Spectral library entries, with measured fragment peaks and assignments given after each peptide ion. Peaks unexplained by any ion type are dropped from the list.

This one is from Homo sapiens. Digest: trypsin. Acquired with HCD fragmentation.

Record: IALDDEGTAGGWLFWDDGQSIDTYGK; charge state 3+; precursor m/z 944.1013
101.072	5	immonium Q
102.056	5	immonium E
120.081	62	immonium F
129.103	15	y1-H2O
130.087	7	y1-NH3
136.076	13	immonium Y
147.113	11	y1
157.134	6	a2
159.092	100	immonium W
185.129	15	b2
186.088	4	int GQ
186.124	6	y2-H2O
187.108	4	y2-NH3
201.124	7	int SI
204.135	31	y2
217.082	3	int DT
229.119	6	int LD
231.062	4	int DD
233.165	4	int LF-CO
244.108	4	int GW
261.160	4	int LF
301.131	5	int GGW
302.114	5	int WD
306.161	11	int FW-CO
334.156	10	int FW
344.146	3	int LDD
367.199	20	y3
413.240	3	b4
417.142	4	int WDD
449.184	5	int FWD
468.247	21	y4
564.210	4	int FWDD
583.274	31	y5
684.288	10	y12-NH3²⁺
692.806	4	y12²⁺
696.360	12	y6
783.391	28	y7
797.369	6	b8-H2O
815.381	3	b8
868.405	6	b9-H2O
886.414	5	b9
894.422	4	y8-NH3
911.443	4	y8
968.470	22	y9
982.455	6	b11-H2O
1000.463	12	b11
1083.499	24	y10
1158.541	3	a12
1168.530	6	b12-H2O
1180.516	4	y11-H2O
1181.511	5	y11-H2O+i
1186.541	14	b12
1198.525	42	y11
1281.620	8	b13-H2O
1299.631	10	b13
1366.589	3	y12-H2O
1384.607	27	y12
1531.674	13	y13
P(correct): 99%

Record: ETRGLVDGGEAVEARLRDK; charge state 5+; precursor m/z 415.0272
102.056	36	a1
115.051	12	int GG
129.103	30	y1-H2O
130.087	20	y1-NH3
143.119	17	int GL-CO
145.061	18	int DG-CO
147.113	32	y1
159.077	8	int GE-CO
171.113	8	int GL
173.057	24	int DG
187.072	13	int GE
201.087	4	int EA
215.104	8	int VD
230.078	10	int DGG
244.094	6	int GGE
262.140	7	y2
329.531	7	y8³⁺
369.187	6	b3-H2O
379.737	30	y6²⁺
426.211	42	b4-H2O
435.253	9	y7-H2O²⁺
435.749	7	y7-NH3²⁺
444.261	44	y7²⁺
456.259	18	int VEAR
485.282	5	y8-NH3²⁺
493.793	53	y8²⁺
520.307	8	y9-H2O²⁺
529.312	100	y9²⁺
539.296	85	b5-H2O
557.307	22	b5
584.827	16	y10-H2O²⁺
593.833	22	y10²⁺
613.338	6	y11-H2O²⁺
622.344	24	y11²⁺
638.365	10	b6-H2O
650.855	12	y12²⁺
656.369	7	b6
699.363	4	y13-H2O²⁺
708.367	6	y13²⁺
885.444	5	b9
P(correct): 99%

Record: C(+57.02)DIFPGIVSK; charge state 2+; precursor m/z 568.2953
120.081	56	immonium F
129.103	19	y1-H2O
130.087	9	y1-NH3
133.043	25	a1
143.118	4	int GI-CO
147.113	18	y1
155.082	7	int PG
171.113	3	int GI
216.134	4	y2-H2O
233.165	5	int IF-CO
234.145	19	y2
248.070	12	a2
258.055	6	b2-H2O
261.160	4	int IF
268.166	19	int PGI
276.065	100	b2
300.690	4	y6²⁺
333.213	22	y3
361.154	26	a3
367.234	17	int PGIV
371.138	5	b3-H2O
389.149	66	b3
415.235	5	int IFPG
454.266	5	int PGIVS
503.319	8	y5
536.218	3	b4
559.290	5	precursor-H2O²⁺
582.361	5	y6-H2O
600.372	97	y6
729.430	5	y7-H2O
747.441	56	y7
860.525	22	y8
975.552	9	y9
P(correct): 99%

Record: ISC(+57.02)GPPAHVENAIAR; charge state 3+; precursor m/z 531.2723
110.071	13	immonium H
133.043	29	immonium C(cam)
173.129	27	a2
175.119	37	y1
183.113	6	b2-H2O
201.124	22	b2
246.156	6	y2
252.134	10	int GPP
266.150	9	int PPA
299.171	8	int NAI
305.091	6	int SC(+57.02)G
306.157	8	int PAH
315.112	17	int C(+57.02)GP
323.172	11	int GPPA
343.144	14	b3-H2O
359.240	8	y3
430.276	7	y4
455.249	27	y8²⁺
460.226	7	b9²⁺
539.294	32	y10²⁺
544.321	21	y5
587.820	100	y11²⁺
616.331	41	y12²⁺
673.363	40	y6
687.835	17	y13-NH3²⁺
696.347	12	y13²⁺
739.864	37	y14²⁺
772.432	59	y7
909.491	50	y8
980.527	26	y9
1077.581	93	y10
1174.637	12	y11
P(correct): 99%

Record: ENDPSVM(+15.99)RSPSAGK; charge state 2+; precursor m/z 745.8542
102.055	2	a1
129.067	2	int AG
129.103	15	y1-H2O
130.086	6	y1-NH3
147.113	9	y1
186.124	3	y2-H2O
204.135	16	y2
226.082	9	b2-H2O
275.172	9	y3
341.110	8	b3-H2O
359.122	5	b3
459.256	6	y5
534.797	58	y11-CH4SO²⁺
557.791	11	y11-H2O²⁺
566.794	100	y11²⁺
642.269	2	b6
681.334	2	y13²⁺
681.832	2	y13²⁺+i
702.387	3	y7
713.854	55	precursor-CH4SO²⁺
736.844	28	precursor-H2O²⁺
849.422	3	y8
948.496	2	y9
1032.440	2	b9
1132.575	9	y11
P(correct): 99%